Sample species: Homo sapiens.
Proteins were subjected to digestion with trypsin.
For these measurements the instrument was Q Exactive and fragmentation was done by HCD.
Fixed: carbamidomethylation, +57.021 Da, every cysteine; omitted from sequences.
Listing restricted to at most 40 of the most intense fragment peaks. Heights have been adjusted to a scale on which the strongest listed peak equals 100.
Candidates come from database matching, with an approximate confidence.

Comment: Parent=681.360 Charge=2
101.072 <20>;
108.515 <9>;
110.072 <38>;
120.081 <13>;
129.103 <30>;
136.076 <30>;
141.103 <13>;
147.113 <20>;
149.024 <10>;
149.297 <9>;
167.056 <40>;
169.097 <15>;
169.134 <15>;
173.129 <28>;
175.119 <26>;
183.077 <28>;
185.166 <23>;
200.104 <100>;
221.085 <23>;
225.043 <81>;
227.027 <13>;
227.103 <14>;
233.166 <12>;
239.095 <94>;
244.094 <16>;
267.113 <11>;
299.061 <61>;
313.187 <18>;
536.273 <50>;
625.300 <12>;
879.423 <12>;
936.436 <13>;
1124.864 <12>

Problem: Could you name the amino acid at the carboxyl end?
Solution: K = lysine.

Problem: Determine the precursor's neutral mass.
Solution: The expression (m/z − 1.00728) × 2 evaluates to 1360.705 Da.

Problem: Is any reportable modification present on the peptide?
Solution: Nope.

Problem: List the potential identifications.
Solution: AQILGGANTPYEK
ID confidence: 99%

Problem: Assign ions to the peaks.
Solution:
147.113 y1 +K
536.273 y4 +PYE
879.423 y8
936.436 y9 +G
200.104 b2 +AQ
313.187 b3 +I
129.103 y1-H2O
183.077 b2-NH3
101.072 Imm-Q
136.076 Imm-Y

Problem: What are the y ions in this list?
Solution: y1, y4, y8 and y9.